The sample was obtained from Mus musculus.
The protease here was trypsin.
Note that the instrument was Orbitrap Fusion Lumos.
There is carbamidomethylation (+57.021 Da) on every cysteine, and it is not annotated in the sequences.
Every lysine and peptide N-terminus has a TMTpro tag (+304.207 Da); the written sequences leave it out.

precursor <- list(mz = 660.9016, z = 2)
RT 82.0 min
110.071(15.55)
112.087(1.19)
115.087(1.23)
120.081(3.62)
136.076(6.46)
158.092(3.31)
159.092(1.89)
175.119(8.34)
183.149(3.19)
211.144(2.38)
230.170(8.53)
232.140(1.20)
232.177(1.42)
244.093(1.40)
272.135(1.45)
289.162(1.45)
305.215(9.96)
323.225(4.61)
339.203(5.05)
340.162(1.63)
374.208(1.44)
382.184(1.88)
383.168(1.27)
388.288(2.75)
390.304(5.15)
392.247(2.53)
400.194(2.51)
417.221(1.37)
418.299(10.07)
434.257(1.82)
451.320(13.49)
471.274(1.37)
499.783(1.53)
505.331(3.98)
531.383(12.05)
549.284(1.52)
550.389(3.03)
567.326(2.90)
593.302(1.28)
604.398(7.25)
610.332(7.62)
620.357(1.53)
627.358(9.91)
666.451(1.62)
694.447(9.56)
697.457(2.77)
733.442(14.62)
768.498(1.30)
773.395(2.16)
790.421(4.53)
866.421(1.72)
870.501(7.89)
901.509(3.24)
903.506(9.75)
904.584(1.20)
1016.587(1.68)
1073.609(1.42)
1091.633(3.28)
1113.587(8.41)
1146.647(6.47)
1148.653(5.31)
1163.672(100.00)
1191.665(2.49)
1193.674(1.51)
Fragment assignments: y1 +R 175.119; y2 +G 232.140; y3 +G 289.162; y4 +Q 417.221; y6 +PI 627.358; y7 +Y 790.421; y8 +L 903.506; b1 +I 418.299; b2 +L 531.383; b3 +Y 694.447; b5 +PI 904.584; y1-NH3 158.092; y3-NH3 272.135; y4-NH3 400.194; y6-NH3 610.332; y7-NH3 773.395; a1 390.304; a3 666.451; int PIQ 339.203; int LYP 374.208; imm(R-NH3) 112.087; imm(Y) 136.076; tag ion 305.215
Possible sequences:
* ILYPIQGGR | 99%
Mods: only the fixed ones
Molecular formula: C55[13C]7H102N14[15N]2O15
Calculated monoisotopic mass: 1319.7886 Da
Error: +0.0 ppm
Explained intensity: 31%
Bond coverage: 7 of 8
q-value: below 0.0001
Protein: Macrosialin (Cd68, P31996)
Taxon: Mus musculus
Observed mass: 1319.789 Da